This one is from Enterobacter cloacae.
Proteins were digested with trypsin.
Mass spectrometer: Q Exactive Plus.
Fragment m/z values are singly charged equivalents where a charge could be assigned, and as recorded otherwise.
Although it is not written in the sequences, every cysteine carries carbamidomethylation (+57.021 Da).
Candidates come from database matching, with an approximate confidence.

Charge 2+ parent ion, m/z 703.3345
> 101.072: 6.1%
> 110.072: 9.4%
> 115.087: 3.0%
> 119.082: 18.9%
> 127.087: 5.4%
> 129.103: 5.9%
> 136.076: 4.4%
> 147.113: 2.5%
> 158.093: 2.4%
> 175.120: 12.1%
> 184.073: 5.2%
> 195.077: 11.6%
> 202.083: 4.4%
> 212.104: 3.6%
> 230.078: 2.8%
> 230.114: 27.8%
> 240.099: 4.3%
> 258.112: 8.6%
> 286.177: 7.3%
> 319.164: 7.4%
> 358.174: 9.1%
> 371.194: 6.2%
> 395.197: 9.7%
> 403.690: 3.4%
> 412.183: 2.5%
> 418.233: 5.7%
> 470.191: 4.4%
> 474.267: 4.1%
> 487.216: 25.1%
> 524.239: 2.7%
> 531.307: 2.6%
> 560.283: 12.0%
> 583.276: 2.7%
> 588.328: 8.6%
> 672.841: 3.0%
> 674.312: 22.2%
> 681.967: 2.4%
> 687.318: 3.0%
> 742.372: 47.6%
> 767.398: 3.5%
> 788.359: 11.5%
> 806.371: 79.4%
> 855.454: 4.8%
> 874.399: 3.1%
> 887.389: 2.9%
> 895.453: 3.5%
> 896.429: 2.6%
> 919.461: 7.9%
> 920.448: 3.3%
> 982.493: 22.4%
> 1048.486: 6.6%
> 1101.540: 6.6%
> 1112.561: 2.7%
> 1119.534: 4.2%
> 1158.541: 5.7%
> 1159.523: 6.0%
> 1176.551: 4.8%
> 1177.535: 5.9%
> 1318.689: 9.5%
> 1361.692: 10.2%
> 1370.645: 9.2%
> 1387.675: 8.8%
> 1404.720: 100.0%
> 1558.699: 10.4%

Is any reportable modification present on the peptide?
Yes, as follows: oxidation on M11.

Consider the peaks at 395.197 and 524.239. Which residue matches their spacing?
The step is 129.042; glutamate (E) has residue mass 129.043 and matches it.

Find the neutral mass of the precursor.
1404.654 Da. Working: subtract the proton mass 1.00728 from the m/z, then multiply by 2.

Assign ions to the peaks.
y7 806.37, y7-CH4SO 742.37, b2 230.11, b4 487.22, y7-H2O 788.36, y3 395.20, b3 358.17, y8 919.46, int(QEI) 371.19, imm(Q) 101.07, y10-NH3 1159.52, y1-H2O 129.10, y10-H2O 1158.54, y8-CH4SO 855.45, y10 1176.55, b4-NH3 470.19, b2-H2O 212.10, y7 2+ 403.69, y10-CH4SO 1112.56, b5-NH3 583.28, y4 524.24, y1 147.11, int(PNAE) 412.18

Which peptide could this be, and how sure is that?
TQQEIPNAETM[+15.9949]K - very high, 99%

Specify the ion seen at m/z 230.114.
For m/z 230.114, the assignment is b2: the first 2 residues (TQ), charge 1+.

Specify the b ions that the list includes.
b2, b3 and b4.

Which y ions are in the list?
y1, y3, y4, y7, y8 and y10.